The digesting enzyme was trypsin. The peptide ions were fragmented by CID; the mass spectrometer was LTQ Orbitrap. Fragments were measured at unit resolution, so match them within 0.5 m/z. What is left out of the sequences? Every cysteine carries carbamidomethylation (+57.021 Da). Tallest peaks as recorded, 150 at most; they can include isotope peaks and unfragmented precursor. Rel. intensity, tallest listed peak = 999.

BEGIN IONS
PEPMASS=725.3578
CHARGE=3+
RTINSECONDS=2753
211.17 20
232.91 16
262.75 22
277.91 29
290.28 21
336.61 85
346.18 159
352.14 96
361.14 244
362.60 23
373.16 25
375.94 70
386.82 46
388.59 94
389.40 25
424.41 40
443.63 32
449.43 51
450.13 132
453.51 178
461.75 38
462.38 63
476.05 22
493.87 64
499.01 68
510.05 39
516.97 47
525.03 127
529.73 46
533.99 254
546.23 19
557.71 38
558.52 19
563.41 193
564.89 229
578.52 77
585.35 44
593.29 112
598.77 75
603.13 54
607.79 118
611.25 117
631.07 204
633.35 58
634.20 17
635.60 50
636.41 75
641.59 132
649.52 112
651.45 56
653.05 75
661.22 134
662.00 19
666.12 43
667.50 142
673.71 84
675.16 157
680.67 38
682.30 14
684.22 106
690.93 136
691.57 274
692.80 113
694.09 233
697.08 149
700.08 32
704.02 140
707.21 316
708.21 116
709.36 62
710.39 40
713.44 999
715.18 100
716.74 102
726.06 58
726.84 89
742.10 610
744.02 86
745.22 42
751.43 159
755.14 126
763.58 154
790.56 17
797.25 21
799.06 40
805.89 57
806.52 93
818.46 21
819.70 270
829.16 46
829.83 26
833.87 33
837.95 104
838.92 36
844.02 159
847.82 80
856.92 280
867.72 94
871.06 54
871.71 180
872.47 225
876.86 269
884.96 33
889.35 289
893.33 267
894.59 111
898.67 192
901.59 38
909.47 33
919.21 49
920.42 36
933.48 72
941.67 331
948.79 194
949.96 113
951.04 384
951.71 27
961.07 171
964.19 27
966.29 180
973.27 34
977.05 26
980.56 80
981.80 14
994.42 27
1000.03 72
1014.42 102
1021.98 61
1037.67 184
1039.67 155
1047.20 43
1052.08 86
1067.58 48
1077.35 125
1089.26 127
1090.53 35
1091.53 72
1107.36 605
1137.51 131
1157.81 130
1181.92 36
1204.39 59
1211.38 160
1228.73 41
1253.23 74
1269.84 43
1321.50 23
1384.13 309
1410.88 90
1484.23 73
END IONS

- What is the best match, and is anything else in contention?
  AAIDFLNNTFYNVQTTADR, very high, 99%

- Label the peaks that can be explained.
  361.14 is y_3; 563.41 is y_5; 346.18 is y_6 2+; 1067.58 is y_9; 607.79 is y_10 2+; 715.18 is y_12 2+; 1052.08 is y_18 2+; 1107.36 is b_10; 742.10 is b_13 2+; 806.52 is b_14 2+; 856.92 is b_15 2+; 951.04 is y_16-H2O 2+

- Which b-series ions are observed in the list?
  b10, b13, b14 and b15.

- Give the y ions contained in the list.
  y3, y5, y6, y9, y10, y12 and y18.